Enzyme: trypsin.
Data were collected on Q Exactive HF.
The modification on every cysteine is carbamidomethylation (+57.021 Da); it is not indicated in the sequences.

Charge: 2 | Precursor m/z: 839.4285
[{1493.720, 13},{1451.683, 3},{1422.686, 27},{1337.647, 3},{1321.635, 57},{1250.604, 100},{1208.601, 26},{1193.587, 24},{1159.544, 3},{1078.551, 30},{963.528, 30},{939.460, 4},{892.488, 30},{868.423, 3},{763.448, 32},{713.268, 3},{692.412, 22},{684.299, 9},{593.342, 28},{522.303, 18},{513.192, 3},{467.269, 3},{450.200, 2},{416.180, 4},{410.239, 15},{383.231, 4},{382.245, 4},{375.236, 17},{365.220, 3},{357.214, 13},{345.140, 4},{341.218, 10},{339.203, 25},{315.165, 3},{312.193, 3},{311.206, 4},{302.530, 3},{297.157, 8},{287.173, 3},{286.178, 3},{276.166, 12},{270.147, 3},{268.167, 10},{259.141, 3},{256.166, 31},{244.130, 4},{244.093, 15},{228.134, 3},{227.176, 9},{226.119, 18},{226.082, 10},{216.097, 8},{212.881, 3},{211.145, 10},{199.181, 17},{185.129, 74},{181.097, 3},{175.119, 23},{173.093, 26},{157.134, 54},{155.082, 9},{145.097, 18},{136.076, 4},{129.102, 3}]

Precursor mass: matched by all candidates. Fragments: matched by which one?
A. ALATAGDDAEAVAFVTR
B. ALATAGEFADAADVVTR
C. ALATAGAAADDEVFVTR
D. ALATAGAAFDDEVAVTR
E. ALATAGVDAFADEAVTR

A; ALATAGDDAEAVAFVTR. A count of matched b and y ions gives 18 for A, 11 for B, 12 for C, 11 for D and 11 for E.

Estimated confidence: 0.99
Identified fragments: 175.12 (y1), 276.17 (y2), 375.24 (y3), 522.30 (y4), 593.34 (y5), 692.41 (y6), 763.45 (y7), 892.49 (y8), 963.53 (y9), 1078.55 (y10), 1193.59 (y11), 1250.60 (y12), 1321.64 (y13), 1422.69 (y14), 1493.72 (y15), 185.13 (b2), 256.17 (b3), 357.21 (b4), 259.14 (y2-17), 339.20 (b4-18), 410.24 (b5-18), 157.13 (a2), 145.10 (internal AT-28), 155.08 (internal AT-18), 173.09 (internal AT), 226.12 (internal ATA-18), 244.09 (internal AGD), 244.13 (internal ATA), 268.17 (internal LAT-18), 286.18 (internal LAT), 345.14 (internal TAGD)